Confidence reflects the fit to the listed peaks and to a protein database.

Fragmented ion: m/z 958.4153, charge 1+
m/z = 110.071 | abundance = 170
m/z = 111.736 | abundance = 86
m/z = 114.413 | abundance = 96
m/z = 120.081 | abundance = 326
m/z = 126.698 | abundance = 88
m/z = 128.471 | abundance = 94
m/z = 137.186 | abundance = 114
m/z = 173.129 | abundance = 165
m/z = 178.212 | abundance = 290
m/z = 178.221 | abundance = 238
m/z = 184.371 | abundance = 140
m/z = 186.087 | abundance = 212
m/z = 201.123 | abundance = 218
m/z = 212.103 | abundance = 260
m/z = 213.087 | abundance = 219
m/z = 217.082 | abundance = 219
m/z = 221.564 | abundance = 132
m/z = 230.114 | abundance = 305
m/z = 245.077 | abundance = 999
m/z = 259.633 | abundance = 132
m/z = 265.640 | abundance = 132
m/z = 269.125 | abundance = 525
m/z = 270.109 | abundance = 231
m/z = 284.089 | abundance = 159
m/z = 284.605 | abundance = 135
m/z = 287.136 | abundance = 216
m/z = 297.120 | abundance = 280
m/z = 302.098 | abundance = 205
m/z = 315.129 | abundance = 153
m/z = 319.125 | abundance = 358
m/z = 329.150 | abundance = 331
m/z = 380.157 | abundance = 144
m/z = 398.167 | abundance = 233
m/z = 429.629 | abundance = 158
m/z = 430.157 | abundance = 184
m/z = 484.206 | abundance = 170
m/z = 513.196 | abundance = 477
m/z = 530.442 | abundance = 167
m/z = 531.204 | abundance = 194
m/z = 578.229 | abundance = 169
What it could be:
* DEGQTVFY: 99%
Modifications: none
Calculated monoisotopic mass: 957.4080 Da
Precursor error: +0.0 ppm
Intensity explained: 45%
Backbone bonds with an ion: 5 of 7
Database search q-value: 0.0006
Neutral mass: 957.408 Da
Assignments: 245.077 = b2, 269.125 = GQT-H2O internal, 513.196 = b5-H2O, 329.150 = y2, 120.081 = imm(F), 297.120 = EGQ-H2O internal, 217.082 = a2, 287.136 = GQT internal, 302.098 = b3, 531.204 = b5, 430.157 = b4, 315.129 = EGQ internal

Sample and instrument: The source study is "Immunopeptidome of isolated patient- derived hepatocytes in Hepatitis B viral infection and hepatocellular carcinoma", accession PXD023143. Sample origin: Homo sapiens. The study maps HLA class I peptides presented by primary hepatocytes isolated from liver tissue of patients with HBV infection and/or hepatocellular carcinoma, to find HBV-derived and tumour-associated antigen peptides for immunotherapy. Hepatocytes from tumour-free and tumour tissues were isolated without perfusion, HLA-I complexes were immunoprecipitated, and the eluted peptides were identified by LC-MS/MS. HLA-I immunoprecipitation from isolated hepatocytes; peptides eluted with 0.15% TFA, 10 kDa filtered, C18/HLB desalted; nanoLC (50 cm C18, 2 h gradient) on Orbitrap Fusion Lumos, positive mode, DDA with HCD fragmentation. Conditions of this sample: extract: HLA-I bound peptides (immunoprecipitation). No protease step here; the peptides were measured undigested. Instrument and fragmentation method: Orbitrap Fusion Lumos, HCD.